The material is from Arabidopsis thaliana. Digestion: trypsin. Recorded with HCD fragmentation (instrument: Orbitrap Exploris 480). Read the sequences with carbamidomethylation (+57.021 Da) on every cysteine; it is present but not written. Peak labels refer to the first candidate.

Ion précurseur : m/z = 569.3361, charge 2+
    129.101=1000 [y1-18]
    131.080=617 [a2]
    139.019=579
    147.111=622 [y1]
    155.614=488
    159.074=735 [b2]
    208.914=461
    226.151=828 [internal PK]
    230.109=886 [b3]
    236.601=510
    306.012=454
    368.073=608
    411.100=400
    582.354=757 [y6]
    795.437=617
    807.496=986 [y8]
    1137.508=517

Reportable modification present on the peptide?
No, none.

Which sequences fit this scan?
SAATPKPAAPVK
Match confidence: 0.99
Other contenders: none found

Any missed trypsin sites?
Missed sites: 0.

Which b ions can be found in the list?
b2 and b3.

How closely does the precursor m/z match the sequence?
Theory gives m/z 569.3350; the error is then +2.0 ppm.

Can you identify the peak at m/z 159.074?
m/z 159.074 is labelled b2, which refers to the first 2 residues (SA), charge 1+.